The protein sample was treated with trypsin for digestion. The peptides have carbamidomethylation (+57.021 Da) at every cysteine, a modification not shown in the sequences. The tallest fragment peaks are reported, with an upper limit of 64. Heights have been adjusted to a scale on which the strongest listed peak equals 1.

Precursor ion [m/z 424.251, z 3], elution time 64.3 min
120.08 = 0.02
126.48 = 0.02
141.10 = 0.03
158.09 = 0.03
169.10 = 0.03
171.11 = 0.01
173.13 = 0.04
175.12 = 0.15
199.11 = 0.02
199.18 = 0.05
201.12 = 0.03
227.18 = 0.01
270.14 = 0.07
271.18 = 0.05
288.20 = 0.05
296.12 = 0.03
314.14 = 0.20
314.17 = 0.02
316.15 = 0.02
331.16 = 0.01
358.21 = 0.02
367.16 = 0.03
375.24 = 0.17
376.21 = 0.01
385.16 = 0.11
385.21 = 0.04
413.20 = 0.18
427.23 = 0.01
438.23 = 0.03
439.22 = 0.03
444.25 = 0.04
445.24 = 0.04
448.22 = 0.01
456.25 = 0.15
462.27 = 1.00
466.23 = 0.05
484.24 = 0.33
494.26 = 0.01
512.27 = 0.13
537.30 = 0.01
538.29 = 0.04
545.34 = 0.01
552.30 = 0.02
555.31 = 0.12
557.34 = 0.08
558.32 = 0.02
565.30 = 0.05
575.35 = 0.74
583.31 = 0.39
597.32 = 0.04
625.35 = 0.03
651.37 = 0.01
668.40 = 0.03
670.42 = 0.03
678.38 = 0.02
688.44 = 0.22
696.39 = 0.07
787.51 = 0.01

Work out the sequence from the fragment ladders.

With a charge of 3+, the precursor at m/z 424.251 amounts to 1269.731 Da as a neutral molecule.

Take water plus a proton (19.018) as the start and read the y series from the C-terminus:
y1 175.12: +156.10 = R
y2 288.20: +113.08 = L/I
y3 375.24: +87.04 = S
y4 462.27: +87.03 = S
y5 575.35: +113.08 = L/I
y6 688.44: +113.09 = L/I
y7 787.51: +99.07 = V
Beyond the last y ion, up to the whole peptide (MH+): 483.23 = a gap that this step does not resolve

b ions read from the N-terminal end; the starting point is a proton (1.007):
b2 169.10: +168.09 = a gap that fits A + P (order open)
b3 270.14: +101.04 = T
b5 484.24: +214.10 = a gap that fits D + V (order open)
b6 583.31: +99.07 = V
b7 696.39: +113.08 = L/I

Putting the steps together: {168.09}T{214.10}VLLSSLR. This is not a full sequence. L stands for leucine or isoleucine, which have the same mass.

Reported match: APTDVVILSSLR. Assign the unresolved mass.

- AP: calculated 168.090, observed 168.09
- DV: calculated 214.095, observed 214.10
Peptide mass: 1269.729 Da (calculated).

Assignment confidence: almost certain
Matched peaks:
175.12: y1
288.20: y2
375.24: y3
462.27: y4
575.35: y5
688.44: y6
787.51: y7
169.10: b2
270.14: b3
484.24: b5
583.31: b6
696.39: b7
158.09: y1-17
271.18: y2-17
358.21: y3-17
444.25: y4-18
445.24: y4-17
557.34: y5-18
558.32: y5-17
367.16: b4-18
466.23: b5-18
565.30: b6-18
678.38: b7-18
141.10: a2
456.25: a5
555.31: a6
668.40: a7
171.11: int(PT-28)
173.13: int(LS-28)
199.11: int(PT)
199.18: int(IL-28)
201.12: int(LS)
227.18: int(IL)
296.12: int(PTD-18)
314.14: int(PTD)
314.17: int(DVV)
316.15: int(TDV)
413.20: int(PTDV)
512.27: int(PTDVV)
625.35: int(PTDVVI)